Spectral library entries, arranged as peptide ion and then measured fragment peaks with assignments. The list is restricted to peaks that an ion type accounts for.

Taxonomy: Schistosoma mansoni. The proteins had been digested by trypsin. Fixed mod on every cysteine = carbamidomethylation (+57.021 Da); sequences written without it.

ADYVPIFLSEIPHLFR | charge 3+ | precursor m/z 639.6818
[136.075, 100] immonium Y
[158.091, 2] y1-17
[173.130, 2] internal-LS-28
[175.119, 12] y1
[183.113, 2] internal-LS-18
[183.149, 43] internal-PI-28
[187.071, 4] b2
[201.124, 9] internal-LS
[211.144, 26] internal-PI
[215.138, 3] internal-EI-28
[217.082, 6] internal-SE
[233.165, 6] internal-IF-28
[235.120, 3] internal-PH
[243.132, 2] internal-EI
[251.151, 4] internal-HL
[261.160, 7] internal-IF
[310.215, 2] internal-VPI
[350.133, 25] b3
[358.215, 21] internal-PIF
[435.273, 3] y3
[572.329, 3] y4
[652.357, 4] y5-17
[669.382, 46] y5
[782.465, 14] y6
[911.502, 5] y7
[998.544, 52] y8
[1258.692, 48] y10
Confidence: confident

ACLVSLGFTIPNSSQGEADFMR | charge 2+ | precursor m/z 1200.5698
[175.119, 5] y1
[232.075, 12] b2
[258.144, 2] internal-SLG
[345.159, 11] b3
[373.190, 3] internal-CLV
[444.227, 2] b4
[453.227, 12] y3
[639.290, 3] y5
[825.351, 3] y7
[949.485, 2] b9
[1320.543, 3] y12-18
[1321.557, 4] y12-17
[1338.573, 100] y12
[1451.651, 14] y13
[1552.692, 13] y14
[1699.758, 3] y15
[1756.788, 29] y16
Confidence: confident

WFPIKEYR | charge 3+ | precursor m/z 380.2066
[84.045, 1] immonium E-18
[84.081, 30] immonium K-17
[86.097, 63] immonium L/I
[120.081, 20] immonium F
[136.076, 49] immonium Y
[158.093, 5] y1-17
[159.092, 32] immonium W
[175.119, 23] y1
[183.149, 36] internal-PI-28
[211.144, 6] internal-PI
[217.134, 4] internal-FP-28
[245.129, 5] internal-FP
[289.650, 1] y4-17^2
[306.160, 10] a2
[321.155, 2] y2-17
[338.182, 41] y2
[431.209, 1] b3
[449.214, 5] y3-18
[467.225, 35] y3
[468.285, 2] internal-PIKE
[578.293, 6] y4-17
[595.321, 100] y4
[708.404, 52] y5
[805.455, 22] y6
Confidence: confident

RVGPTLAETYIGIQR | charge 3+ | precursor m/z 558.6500
[136.076, 47] immonium Y
[143.118, 3] internal-IG-28
[171.113, 3] internal-IG
[175.119, 21] y1
[183.077, 11] internal-AE-18
[201.087, 9] internal-AE
[286.151, 6] y2-17
[303.178, 7] y2
[416.262, 10] y3
[456.257, 4] y4-17
[473.284, 100] y4
[483.305, 4] a5
[493.289, 15] b5-18
[511.299, 26] b5
[586.368, 75] y5
[596.388, 24] a6
[624.383, 49] b6
[667.426, 18] a7
[695.421, 46] b7
[749.432, 39] y6
[796.469, 11] a8
[824.462, 42] b8
[850.481, 37] y7
[897.516, 5] a9
[907.500, 39] b9-18
[925.511, 28] b9
[961.511, 11] y8-18
[979.520, 18] y8
[1032.545, 5] y9-18
[1050.555, 9] y9
[1060.582, 19] a10
[1088.575, 22] b10
Confidence: confident